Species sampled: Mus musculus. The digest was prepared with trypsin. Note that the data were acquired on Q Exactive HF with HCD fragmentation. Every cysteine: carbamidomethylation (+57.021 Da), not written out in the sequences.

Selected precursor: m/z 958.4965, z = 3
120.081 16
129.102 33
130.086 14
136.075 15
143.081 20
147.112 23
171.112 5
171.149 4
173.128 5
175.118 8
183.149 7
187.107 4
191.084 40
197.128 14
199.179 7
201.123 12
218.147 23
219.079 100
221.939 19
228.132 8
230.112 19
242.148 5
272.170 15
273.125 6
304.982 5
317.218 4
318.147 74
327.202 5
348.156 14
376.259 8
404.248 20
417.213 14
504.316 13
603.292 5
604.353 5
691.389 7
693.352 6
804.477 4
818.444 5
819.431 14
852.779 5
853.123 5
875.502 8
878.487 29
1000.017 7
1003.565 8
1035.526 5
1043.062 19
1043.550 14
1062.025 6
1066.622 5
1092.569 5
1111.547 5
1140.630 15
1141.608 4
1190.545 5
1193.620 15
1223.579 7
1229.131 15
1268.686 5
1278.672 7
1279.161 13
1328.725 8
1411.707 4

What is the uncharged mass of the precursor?
2872.468 Da, which is the difference m/z − 1.00728 multiplied by 3.

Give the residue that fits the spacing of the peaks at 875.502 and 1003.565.
They sit 128.063 apart, and that matches glutamine (Q) (residue mass 128.059).

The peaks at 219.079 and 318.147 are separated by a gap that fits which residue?
Gap: 99.068 | Match: valine (V) | Residue mass: 99.068

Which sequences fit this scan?
SMVVADSVSHITQHLQHQALSSISVAK
How sure: 99%
Also possible: n/a

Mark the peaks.
219.079 b2, 318.147 b3, 191.084 a2, 129.102 y1-H2O, 147.112 y1, 218.147 y2, 404.248 y4, 230.112 int TQ, 1043.062 y19++, 1193.620 y22++, 1229.131 y23++, 1140.630 y11, 130.086 y1-NH3, 417.213 b4, 201.123 y2-NH3, 1003.565 y10, 875.502 y9, 1278.672 y24++, 691.389 y7, 242.148 int LQ, 852.779 y24+++, 604.353 y6, 1268.686 y12, 171.112 int VA, 804.477 y8, 187.107 int SV, 317.218 y3